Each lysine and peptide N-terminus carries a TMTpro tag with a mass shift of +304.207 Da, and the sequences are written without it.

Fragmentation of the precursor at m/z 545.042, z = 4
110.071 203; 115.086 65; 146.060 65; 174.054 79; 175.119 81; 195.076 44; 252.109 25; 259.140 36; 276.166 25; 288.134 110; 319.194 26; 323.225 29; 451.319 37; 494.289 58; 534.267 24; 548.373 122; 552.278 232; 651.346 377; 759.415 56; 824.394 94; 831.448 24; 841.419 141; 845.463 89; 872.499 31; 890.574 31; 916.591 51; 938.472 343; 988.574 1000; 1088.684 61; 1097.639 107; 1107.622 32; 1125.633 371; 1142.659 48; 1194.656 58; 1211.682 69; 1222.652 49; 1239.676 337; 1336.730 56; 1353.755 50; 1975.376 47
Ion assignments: 175.119 = y1 +R; 276.166 = y2 +T; 552.278 = y4 +EF; 651.346 = y5 +V; 841.419 = y6 +W(kyn); 938.472 = y7 +P; 988.574 = b6; 1125.633 = b7 +H; 1239.676 = b8 +N; 1336.730 = b9 +P; 259.140 = y2-17; 534.267 = y4-18; 824.394 = y6-17; 1107.622 = b7-18; 1222.652 = b8-17; 1097.639 = a7; 1211.682 = a8; 252.109 = int. HN; 288.134 = int. PW(kyn); 110.071 = immonium H
Likeliest peptide: RLEGIDHNPW(kyn)VEFTR
Estimated probability: 0.90
PTMs: oxidation to kynurenine on W10
Molecular formula: C91[13C]7H150N26[15N]2O28
Bonds covered: 8 of 14
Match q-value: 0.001
Precursor neutral mass: 2176.139 Da
Residues whose order the peaks leave open: R1-D6, E12-F13

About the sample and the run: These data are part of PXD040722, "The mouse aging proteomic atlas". Sampled organism(s): Mus musculus. Conditions of this sample: strain: C57BL/6J; genotype: wild type; mixed in run: ages 6, 15, 24 and 30 months. Enzyme used for proteolysis: trypsin. Instrument: Orbitrap Fusion Lumos.